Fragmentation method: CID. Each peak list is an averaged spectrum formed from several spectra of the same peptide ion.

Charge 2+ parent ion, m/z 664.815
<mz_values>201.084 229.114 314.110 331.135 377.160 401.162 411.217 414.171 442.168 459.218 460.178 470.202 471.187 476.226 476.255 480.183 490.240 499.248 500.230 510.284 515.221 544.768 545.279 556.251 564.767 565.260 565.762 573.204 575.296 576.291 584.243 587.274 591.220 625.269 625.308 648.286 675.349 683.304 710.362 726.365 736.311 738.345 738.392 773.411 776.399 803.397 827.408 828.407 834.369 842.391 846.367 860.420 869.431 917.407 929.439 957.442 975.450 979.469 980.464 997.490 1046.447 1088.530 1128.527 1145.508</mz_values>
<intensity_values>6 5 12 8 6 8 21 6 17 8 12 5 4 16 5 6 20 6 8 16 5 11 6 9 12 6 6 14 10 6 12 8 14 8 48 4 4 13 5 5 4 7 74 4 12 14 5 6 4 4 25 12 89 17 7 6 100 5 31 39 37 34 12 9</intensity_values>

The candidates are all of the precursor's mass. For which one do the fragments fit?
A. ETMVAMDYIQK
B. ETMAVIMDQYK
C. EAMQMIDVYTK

Option C: EAMQMIDVYTK.

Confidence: confident
Peaks accounted for: 869.43 is y_7, 738.39 is y_6, 625.31 is y_5, 997.49 is y_8, 980.46 is y_8-NH3, 411.22 is y_3, 490.24 is y_8-H2O²⁺, 442.17 is b_4-H2O, 510.28 is y_4, 573.20 is b_5-H2O, 591.22 is b_5, 314.11 is b_3-H2O, 564.77 is y_9²⁺, 1128.53 is y_9, 460.18 is b_4, 556.25 is y_9-NH3²⁺, 331.14 is AMQ internal, 459.22 is MIDV internal, 565.76 is y_9²⁺ 13C2, 565.26 is y_9²⁺ 13C, 499.25 is y_8²⁺, 201.08 is b_2, 979.47 is y_8-H2O, 229.11 is ID internal